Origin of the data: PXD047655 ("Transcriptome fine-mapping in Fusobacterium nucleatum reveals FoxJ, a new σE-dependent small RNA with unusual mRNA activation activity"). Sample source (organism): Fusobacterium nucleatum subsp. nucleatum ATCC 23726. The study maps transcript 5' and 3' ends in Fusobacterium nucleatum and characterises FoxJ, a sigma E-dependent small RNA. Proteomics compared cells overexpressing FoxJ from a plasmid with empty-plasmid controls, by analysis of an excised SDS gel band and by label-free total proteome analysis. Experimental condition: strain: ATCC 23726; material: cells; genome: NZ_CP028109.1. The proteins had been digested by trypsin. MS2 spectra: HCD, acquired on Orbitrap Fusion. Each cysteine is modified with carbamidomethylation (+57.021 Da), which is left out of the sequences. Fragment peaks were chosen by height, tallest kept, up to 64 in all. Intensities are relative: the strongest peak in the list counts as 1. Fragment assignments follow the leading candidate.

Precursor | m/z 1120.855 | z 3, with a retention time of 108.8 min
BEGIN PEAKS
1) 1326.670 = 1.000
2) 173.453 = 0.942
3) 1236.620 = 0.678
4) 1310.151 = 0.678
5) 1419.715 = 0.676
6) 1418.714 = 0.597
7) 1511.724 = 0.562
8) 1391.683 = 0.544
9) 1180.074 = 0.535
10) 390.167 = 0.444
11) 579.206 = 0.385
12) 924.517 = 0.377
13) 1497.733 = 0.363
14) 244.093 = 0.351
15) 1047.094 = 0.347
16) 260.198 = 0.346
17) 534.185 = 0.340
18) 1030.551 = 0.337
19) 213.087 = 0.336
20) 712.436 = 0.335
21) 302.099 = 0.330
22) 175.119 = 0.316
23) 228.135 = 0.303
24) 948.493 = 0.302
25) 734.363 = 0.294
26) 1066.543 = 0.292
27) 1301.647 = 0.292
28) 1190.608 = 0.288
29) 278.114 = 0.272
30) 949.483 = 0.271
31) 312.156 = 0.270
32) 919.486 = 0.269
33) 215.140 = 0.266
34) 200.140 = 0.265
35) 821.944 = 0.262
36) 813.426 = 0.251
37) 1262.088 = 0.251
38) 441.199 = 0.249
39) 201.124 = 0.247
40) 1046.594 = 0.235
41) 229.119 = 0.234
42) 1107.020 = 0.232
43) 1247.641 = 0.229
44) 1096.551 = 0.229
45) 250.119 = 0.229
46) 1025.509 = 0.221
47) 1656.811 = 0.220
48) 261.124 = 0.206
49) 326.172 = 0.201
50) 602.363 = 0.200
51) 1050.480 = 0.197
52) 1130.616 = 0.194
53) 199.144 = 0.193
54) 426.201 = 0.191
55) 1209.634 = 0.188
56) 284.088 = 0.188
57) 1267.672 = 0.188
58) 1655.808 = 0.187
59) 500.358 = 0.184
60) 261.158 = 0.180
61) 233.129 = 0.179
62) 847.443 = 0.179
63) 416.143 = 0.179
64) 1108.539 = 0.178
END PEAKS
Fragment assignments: 260.198: y2 +LK; 1130.616: y9; 821.944: y13 2+; 1180.074: y19 2+; 1236.620: y20 2+ +L; 1310.151: y21 2+ +F; 1391.683: y22 2+ +Y; 302.099: b3 +DGE; 416.143: b4 +N; 579.206: b5 +Y; 813.426: y13-NH3 2+; 1301.647: y21-NH3 2+; 284.088: b3-H2O
Ranked matches: {"DGENYYFLTNEEQDINREIEREDIDLK": "90%"}
Modified residues: none
Calculated monoisotopic mass: 3359.5430 Da
Matched intensity: 24%
Bonds covered: 9 of 26
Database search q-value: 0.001
Source protein: ATP--cob(I)alamin adenosyltransferase (HMPREF0397_1337, D5RDQ2)
Protein positions: 538-564